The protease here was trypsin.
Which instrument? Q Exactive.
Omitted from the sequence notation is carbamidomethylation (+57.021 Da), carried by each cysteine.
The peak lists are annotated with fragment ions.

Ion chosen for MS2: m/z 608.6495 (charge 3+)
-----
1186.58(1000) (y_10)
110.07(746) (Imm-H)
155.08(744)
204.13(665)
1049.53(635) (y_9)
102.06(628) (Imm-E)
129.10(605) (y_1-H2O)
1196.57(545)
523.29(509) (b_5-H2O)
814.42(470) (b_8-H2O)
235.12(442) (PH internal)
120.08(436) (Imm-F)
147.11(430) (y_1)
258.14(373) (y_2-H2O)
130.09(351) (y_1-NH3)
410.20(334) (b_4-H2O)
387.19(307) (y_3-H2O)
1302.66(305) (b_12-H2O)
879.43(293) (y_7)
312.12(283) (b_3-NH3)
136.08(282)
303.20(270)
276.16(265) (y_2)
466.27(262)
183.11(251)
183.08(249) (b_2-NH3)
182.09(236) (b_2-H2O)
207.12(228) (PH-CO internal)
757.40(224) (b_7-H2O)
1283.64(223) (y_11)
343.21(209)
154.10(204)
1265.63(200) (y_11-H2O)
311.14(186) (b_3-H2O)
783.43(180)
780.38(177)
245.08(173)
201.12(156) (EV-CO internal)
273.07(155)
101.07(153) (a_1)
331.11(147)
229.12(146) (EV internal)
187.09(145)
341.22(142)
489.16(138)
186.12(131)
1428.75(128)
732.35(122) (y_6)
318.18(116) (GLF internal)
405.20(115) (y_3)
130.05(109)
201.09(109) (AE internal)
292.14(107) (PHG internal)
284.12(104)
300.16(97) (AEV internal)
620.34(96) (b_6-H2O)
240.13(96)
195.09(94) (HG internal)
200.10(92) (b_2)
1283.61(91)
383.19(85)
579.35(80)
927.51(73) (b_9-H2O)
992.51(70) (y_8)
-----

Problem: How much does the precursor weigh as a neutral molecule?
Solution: 1822.927 Da, from (m/z − 1.00728) × 3.

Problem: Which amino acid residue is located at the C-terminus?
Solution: Residue: lysine (K).

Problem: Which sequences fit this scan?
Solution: QAEVLPHGLFNNVEEK [firm]

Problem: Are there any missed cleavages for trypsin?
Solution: Missed sites: 0.

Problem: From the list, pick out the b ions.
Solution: b2.

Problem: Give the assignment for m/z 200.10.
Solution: m/z 200.10 is b_2: the first 2 residues (QA), charge 1+.

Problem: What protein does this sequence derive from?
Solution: methylaspartate ammonia-lyase (TPE_1176, S6A3L3, Treponema pedis), residues 188 to 203.